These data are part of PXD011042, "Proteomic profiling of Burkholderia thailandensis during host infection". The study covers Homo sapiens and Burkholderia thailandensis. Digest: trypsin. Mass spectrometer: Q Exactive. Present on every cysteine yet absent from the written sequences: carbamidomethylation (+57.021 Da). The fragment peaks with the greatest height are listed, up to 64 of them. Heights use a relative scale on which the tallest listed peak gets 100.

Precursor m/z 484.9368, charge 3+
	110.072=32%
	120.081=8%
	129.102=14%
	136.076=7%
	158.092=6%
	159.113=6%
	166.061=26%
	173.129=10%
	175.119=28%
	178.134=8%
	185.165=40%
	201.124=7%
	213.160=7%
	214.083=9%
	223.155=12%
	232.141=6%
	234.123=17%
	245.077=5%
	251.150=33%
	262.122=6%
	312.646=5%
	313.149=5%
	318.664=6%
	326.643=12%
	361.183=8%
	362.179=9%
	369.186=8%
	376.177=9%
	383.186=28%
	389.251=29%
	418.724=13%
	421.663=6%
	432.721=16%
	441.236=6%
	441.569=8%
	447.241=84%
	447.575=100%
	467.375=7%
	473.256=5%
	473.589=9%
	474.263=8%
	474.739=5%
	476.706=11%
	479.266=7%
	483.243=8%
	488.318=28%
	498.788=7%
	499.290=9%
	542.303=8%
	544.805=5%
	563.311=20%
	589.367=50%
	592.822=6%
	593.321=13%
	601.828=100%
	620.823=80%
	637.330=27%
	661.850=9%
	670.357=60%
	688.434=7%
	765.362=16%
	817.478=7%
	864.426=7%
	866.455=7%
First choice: LHNRDEVTVTLR
How sure: 99%
Modifications: none; Precursor error: +2.8 ppm; Explained intensity: 60%; Cleavages seen: 9 of 11; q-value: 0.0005; Protein match: DNA-directed RNA polymerase subunit alpha (rpoA, Q2SU53); Precursor neutral mass: 1451.789 Da; Order not shown by the fragments: R4-D5, T10-L11
Marked peaks: 110.07 [immonium H], 158.09 [y1-NH3], 173.13 [VT-CO internal], 175.12 [y1], 201.12 [VT internal], 223.16 [a2], 245.08 [DE internal], 251.15 [b2], 318.66 [b5 2+], 383.19 [b6 2+], 389.25 [y3], 432.72 [b7 2+], 447.24 [y11 3+], 447.58 [y11 3+ M+1], 483.24 [b8 2+], 488.32 [y4], 544.81 [y9 2+], 589.37 [y5], 592.82 [y10-H2O 2+], 601.83 [y10 2+], 661.85 [y11-NH3 2+], 670.36 [y11 2+], 688.43 [y6], 765.36 [b6], 817.48 [y7], 864.43 [b7]